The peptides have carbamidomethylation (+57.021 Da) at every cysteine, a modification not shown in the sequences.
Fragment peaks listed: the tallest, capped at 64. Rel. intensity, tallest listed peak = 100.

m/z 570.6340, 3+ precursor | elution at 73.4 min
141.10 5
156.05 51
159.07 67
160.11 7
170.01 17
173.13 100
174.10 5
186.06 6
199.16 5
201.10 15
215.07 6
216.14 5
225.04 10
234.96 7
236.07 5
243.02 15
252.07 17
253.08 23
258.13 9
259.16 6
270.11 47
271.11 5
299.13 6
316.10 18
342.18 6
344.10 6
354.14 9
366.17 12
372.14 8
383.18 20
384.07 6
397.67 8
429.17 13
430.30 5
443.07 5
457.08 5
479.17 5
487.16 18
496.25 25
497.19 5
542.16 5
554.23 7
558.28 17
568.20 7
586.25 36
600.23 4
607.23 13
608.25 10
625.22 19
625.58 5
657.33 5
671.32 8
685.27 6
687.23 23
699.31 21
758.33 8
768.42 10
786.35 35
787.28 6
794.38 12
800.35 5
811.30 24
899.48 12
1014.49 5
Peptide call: TVGGKEDVIWELLNH - 0.99
Chemical formula: C77H120N20O24
Monoisotopic mass: 1708.8784 Da
Precursor error: +1.0 ppm
Share of listed intensity explained: 59%
Cleavages seen: 10 of 14
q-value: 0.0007
Cleavage: one end was not made by the enzyme
Order taken from the database: T1-V2, G4-D7
Interpreted peaks: 156.05: y1, 159.07: immonium W, 173.13: a2, 201.10: b2, 252.07: y2-18, 253.08: y2-17, 258.13: b3, 270.11: y2, 344.10: b7^2, 366.17: y3-17, 383.18: y3, 384.07: y3 M+1, 496.25: y4, 497.19: y4 M+1, 554.23: b6-18, 625.22: y5, 687.23: b7, 786.35: b8, 787.28: b8 M+1, 794.38: y6-17, 811.30: y6, 899.48: b9

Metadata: Proteolysis: trypsin. MS/MS fragmentation: HCD. Fragment m/z values are accurate only to about 0.5.